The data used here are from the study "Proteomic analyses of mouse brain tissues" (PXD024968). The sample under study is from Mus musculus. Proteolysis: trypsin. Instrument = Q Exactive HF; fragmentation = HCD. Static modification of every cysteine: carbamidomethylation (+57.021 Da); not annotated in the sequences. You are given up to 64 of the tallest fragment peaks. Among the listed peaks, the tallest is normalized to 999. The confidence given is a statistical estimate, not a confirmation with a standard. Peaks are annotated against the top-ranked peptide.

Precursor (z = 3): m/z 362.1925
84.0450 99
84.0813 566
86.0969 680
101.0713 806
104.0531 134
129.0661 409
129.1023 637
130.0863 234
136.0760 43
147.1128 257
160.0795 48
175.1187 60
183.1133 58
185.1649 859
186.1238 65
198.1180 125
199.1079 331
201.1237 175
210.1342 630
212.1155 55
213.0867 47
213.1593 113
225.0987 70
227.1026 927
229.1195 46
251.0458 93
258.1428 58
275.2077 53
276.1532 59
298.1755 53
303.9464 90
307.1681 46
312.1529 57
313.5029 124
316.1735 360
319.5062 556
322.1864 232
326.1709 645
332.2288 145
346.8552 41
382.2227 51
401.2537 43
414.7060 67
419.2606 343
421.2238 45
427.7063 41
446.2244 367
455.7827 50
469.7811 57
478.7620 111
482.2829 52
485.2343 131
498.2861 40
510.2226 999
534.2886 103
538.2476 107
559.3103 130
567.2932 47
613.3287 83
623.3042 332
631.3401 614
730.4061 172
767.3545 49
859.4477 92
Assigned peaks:
| m/z | ion |
|---|---|
| 147.1128 | y1+ +K |
| 275.2077 | y2+ +K |
| 332.2288 | y3+ +G |
| 419.2606 | y4+ +S |
| 210.1342 | y4++ |
| 534.2886 | y5+ +D |
| 631.3401 | y6+ +P |
| 316.1735 | y6++ |
| 730.4061 | y7+ +V |
| 859.4477 | y8+ +E |
| 319.5062 | y9+++ +P |
| 129.0661 | b2+ +GA |
| 129.1023 | y1-H2O+ |
| 130.0863 | y1-NH3+ |
| 401.2537 | y4-H2O+ |
| 613.3287 | y6-H2O+ |
| 307.1681 | y6-H2O++ |
| 421.2238 | y8-H2O++ |
| 101.0713 | a2+ |
| 312.1529 | int. VPD |
| 326.1709 | int. PEV |
| 485.2343 | int. PDSGK |
| 538.2476 | int. PEVPD |
| 84.0450 | immonium E-H2O |
| 84.0813 | immonium K-NH3 |
Proposed peptides:
  GAPEVPDSGKK (near certain)
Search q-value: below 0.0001
Neutral mass: 1083.556 Da
Stretches of unproven order: G1-A2